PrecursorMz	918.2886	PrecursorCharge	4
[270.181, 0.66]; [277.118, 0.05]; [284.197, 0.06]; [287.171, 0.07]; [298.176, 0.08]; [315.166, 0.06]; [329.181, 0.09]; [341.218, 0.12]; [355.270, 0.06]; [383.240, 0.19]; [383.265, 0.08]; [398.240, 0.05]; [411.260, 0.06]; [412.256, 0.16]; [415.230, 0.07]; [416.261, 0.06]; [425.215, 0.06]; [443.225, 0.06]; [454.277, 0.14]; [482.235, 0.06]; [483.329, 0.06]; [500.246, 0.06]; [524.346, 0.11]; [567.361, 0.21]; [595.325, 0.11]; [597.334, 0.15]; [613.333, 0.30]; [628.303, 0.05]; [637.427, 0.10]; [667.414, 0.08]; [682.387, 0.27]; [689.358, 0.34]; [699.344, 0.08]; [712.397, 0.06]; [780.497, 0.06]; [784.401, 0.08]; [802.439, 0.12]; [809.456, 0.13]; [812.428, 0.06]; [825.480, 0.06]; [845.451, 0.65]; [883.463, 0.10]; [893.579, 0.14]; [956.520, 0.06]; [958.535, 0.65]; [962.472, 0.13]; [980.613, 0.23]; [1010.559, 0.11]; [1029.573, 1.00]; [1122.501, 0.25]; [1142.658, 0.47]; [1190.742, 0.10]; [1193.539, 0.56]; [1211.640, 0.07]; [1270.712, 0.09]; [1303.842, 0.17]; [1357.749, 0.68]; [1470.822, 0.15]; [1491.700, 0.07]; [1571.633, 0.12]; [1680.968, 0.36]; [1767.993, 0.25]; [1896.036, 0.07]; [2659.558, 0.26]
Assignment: VAVLGASGGIGQPLSLLLKQSPLISQLALYDIAHVK
Posterior probability: 99%
Theoretical neutral mass: 3669.1233 Da | Intensity explained: 60% | Bonds covered: 18 of 35 | Species: Schistosoma mansoni | Measured neutral mass: 3669.125 Da
Fragment matches:
[270.181, 0.66] <b3>; [277.118, 0.05] <unknown>; [284.197, 0.06] <int. AVL>; [287.171, 0.07] <unknown>; [298.176, 0.08] <int. PLS>; [315.166, 0.06] <int. SGGI>; [329.181, 0.09] <int. ISQ>; [341.218, 0.12] <int. AVLG>; [355.270, 0.06] <a4>; [383.240, 0.19] <y3>; [383.265, 0.08] <b4>; [398.240, 0.05] <unknown>; [411.260, 0.06] <int. PLSL>; [412.256, 0.16] <unknown>; [415.230, 0.07] <unknown>; [416.261, 0.06] <unknown>; [425.215, 0.06] <unknown>; [443.225, 0.06] <unknown>; [454.277, 0.14] <y4>; [482.235, 0.06] <unknown>; [483.329, 0.06] <int. LLKQ>; [500.246, 0.06] <unknown>; [524.346, 0.11] <int. PLSLL>; [567.361, 0.21] <y5>; [595.325, 0.11] <unknown>; [597.334, 0.15] <unknown>; [613.333, 0.30] <unknown>; [628.303, 0.05] <unknown>; [637.427, 0.10] <int. PLSLLL>; [667.414, 0.08] <unknown>; [682.387, 0.27] <y6>; [689.358, 0.34] <unknown>; [699.344, 0.08] <unknown>; [712.397, 0.06] <b9>; [780.497, 0.06] <unknown>; [784.401, 0.08] <unknown>; [802.439, 0.12] <unknown>; [809.456, 0.13] <unknown>; [812.428, 0.06] <unknown>; [825.480, 0.06] <b10>; [845.451, 0.65] <y7>; [883.463, 0.10] <unknown>; [893.579, 0.14] <unknown>; [956.520, 0.06] <unknown>; [958.535, 0.65] <y8>; [962.472, 0.13] <unknown>; [980.613, 0.23] <unknown>; [1010.559, 0.11] <b12>; [1029.573, 1.00] <y9>; [1122.501, 0.25] <unknown>; [1142.658, 0.47] <y10>; [1190.742, 0.10] <unknown>; [1193.539, 0.56] <unknown>; [1211.640, 0.07] <unknown>; [1270.712, 0.09] <y11>; [1303.842, 0.17] <unknown>; [1357.749, 0.68] <y12>; [1470.822, 0.15] <y13>; [1491.700, 0.07] <unknown>; [1571.633, 0.12] <unknown>; [1680.968, 0.36] <y15>; [1767.993, 0.25] <y16>; [1896.036, 0.07] <unknown>; [2659.558, 0.26] <unknown>

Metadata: The sample material stems from Schistosoma mansoni. Sample details: material: esophageal fragment; time: adult, 45 days after mouse infection. Digested with trypsin.